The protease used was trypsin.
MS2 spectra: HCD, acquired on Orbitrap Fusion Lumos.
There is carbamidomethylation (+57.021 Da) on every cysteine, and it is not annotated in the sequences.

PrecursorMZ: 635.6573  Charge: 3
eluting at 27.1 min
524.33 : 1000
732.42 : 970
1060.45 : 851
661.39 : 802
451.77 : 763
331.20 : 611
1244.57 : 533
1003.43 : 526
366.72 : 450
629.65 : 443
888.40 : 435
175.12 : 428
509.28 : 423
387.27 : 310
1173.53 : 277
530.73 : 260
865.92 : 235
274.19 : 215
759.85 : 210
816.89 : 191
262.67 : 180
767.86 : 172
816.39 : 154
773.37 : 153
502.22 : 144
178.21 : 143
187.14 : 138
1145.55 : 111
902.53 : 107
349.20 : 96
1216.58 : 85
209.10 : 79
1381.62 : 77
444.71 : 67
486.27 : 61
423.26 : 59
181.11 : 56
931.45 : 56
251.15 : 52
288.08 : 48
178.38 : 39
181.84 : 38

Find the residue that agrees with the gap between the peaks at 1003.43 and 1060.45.
The gap is 57.02, which matches glycine (G), residue mass 57.02.

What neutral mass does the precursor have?
A neutral mass of 1903.950 Da follows from (m/z − 1.00728) × 3.

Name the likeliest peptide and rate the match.
TLRDESADDGIAHHLVR
Certainty: very high
Next best: -

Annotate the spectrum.
175.12 [y1] | 274.19 [y2] | 387.27 [y3] | 524.33 [y4] | 262.67 [y4^2] | 661.39 [y5] | 331.20 [y5^2] | 732.42 [y6] | 366.72 [y6^2] | 423.26 [y7^2] | 902.53 [y8] | 451.77 [y8^2] | 509.28 [y9^2] | 767.86 [y14^2] | 486.27 [b4] | 773.37 [b7] | 888.40 [b8] | 444.71 [b8^2] | 1003.43 [b9] | 502.22 [b9^2] | 1060.45 [b10] | 530.73 [b10^2] | 1173.53 [b11] | 1244.57 [b12] | 1381.62 [b13] | 759.85 [b14^2] | 816.39 [b15^2] | 865.92 [b16^2] | 187.14 [a2] | 1216.58 [a12] | 629.65 [prec-18^3] | 181.11 [int AH-28] | 209.10 [int AH] | 251.15 [int HL] | 288.08 [int DDG] | 816.89 [b15^2+i]